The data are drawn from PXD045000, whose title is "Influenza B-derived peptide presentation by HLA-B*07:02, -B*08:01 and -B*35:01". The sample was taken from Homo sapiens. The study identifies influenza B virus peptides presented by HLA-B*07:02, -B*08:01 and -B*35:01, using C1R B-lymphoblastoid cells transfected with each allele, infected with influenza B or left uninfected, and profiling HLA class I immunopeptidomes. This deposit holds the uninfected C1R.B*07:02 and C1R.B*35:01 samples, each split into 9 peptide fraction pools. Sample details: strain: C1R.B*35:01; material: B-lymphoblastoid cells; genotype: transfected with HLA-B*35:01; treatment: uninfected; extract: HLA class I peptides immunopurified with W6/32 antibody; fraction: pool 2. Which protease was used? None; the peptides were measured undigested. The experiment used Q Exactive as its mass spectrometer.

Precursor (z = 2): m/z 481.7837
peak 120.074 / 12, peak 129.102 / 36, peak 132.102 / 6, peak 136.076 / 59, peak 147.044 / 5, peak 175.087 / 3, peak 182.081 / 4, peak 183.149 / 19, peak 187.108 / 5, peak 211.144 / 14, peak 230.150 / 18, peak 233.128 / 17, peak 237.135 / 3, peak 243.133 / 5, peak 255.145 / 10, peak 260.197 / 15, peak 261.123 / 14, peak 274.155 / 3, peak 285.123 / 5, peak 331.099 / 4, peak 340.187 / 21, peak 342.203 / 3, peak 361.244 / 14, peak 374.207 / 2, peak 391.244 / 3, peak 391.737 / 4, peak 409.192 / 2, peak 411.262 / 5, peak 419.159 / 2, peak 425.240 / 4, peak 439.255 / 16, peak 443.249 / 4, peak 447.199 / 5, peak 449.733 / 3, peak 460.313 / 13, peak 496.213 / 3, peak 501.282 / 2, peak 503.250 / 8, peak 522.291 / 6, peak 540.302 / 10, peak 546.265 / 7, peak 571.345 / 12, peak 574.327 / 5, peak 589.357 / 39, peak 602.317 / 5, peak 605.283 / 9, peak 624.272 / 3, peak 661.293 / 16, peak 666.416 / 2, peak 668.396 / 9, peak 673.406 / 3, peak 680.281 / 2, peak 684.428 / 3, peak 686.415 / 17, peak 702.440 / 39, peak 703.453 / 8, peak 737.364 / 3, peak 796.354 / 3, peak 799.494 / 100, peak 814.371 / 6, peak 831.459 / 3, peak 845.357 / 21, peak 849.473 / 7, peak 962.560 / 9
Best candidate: YPLEVTKL
Probability correct: 99%
Next best: -
Mods: none
Chemical formula: C46H75N9O13
Monoisotopic mass: 961.5484 Da
Mass error: +4.6 ppm
Order not shown by the fragments: none
Fragment annotation: {"y1": 132.102, "Imm-Y": 136.076, "int. PL-CO": 183.149, "int. PL": 211.144, "int. TK": 230.150, "a2": 233.128, "int. LE": 243.133, "y2": 260.197, "b2": 261.123, "int. PLE": 340.187, "int. LEV": 342.203, "y3": 361.244, "b3": 374.207, "y7-H2O++": 391.244, "y7-NH3++": 391.737, "int. PLEV": 439.255, "int. LEVT": 443.249, "y4": 460.313, "b4": 503.250, "int. PLEVT": 540.302, "y5-H2O": 571.345, "a5": 574.327, "y5": 589.357, "b5": 602.317, "int. PLEVTK": 668.396, "y6-H2O": 684.428, "y6": 702.440, "y7": 799.494, "b7": 831.459, "parent": 962.560}